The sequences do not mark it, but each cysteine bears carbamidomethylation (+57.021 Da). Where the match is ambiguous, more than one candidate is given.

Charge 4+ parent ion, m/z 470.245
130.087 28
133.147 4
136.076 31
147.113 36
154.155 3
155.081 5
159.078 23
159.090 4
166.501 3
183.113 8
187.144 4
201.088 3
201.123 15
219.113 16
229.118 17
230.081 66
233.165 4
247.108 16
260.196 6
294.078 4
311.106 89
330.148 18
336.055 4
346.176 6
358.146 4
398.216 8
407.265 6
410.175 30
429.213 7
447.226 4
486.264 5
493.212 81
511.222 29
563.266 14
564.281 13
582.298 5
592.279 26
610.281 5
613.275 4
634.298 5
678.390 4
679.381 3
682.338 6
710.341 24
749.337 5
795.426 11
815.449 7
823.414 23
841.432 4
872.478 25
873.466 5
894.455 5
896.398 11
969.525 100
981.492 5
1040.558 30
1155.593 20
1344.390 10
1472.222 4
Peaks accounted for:
  147.113 y1 +K
  260.196 y2 +I
  407.265 y3 +F
  678.390 y5 +RD
  815.449 y6 +H
  872.478 y7 +G
  969.525 y8 +P
  1040.558 y9 +A
  1155.593 y10 +D
  311.106 b2 +YM[+15.9949]
  410.175 b3 +V
  511.222 b4 +T
  130.087 y1-17
  247.108 b2-64
  346.176 b3-64
  447.226 b4-64
  493.212 b4-18
  592.279 b5-18
  155.081 internal PG
  183.113 internal VT-18
  201.123 internal VT
  229.118 internal ID
  563.266 internal PGHRD
  710.341 internal PGHRDF
  136.076 imm Y
Sequence: YM[+15.9949]VTVIDAPGHRDFIK 0.99
Theoretical neutral mass: 1876.9506 Da; Explained intensity: 68%; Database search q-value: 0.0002; Measured neutral mass: 1876.951 Da; Order not shown by the fragments: Y1-M2, V5-I6, R12-D13

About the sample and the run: Taxonomy: Verticillium dahliae JR2. Sample details: strain: JR2; material: mycelium; medium: potato dextrose medium; time: 72 h growth; extract: GFP-Trap affinity pull-down. Digestion: trypsin. The instrument used was Q Exactive HF. Fragments with a clear isotope pattern were recalculated as singly charged ions.